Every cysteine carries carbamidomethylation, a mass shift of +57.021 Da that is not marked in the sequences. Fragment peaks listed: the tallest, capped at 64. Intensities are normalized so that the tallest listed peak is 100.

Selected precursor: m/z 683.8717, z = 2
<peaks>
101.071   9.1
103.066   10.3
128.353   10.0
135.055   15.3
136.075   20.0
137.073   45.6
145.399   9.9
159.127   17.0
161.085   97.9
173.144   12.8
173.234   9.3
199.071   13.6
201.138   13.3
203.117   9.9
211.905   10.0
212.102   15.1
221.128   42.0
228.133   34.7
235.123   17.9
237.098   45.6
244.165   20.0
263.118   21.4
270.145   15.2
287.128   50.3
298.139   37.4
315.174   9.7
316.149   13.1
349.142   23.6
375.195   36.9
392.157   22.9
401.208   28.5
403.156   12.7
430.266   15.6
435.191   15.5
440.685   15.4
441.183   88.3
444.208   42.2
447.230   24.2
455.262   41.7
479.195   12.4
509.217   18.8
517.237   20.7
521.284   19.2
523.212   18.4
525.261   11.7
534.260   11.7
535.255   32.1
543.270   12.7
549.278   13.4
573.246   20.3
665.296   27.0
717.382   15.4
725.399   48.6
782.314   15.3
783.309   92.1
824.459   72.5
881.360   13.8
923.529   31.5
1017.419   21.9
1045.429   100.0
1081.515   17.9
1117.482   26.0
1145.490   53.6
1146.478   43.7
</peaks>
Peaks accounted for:
y2+: 244.165
y4+: 455.262
y7+: 725.399
y8+: 824.459
y9+: 923.529
b3+: 316.149
b4+: 444.208
b2-H2O+: 199.071
b3-H2O+: 298.139
b5-H2O+: 525.261
imm. Q: 101.071
Assignment: DTVQVVGVNPNPK
Probability correct: 99%
Calculated monoisotopic mass: 1365.7252 Da | Backbone bonds with an ion: 6 of 12 | Organism: Physcomitrium patens | Precursor neutral mass: 1365.729 Da

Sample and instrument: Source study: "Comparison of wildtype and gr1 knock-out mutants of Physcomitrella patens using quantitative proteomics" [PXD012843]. Source species: Physcomitrium patens. Proteolytic enzyme: trypsin. Fragmentation by HCD; spectra measured on Q Exactive.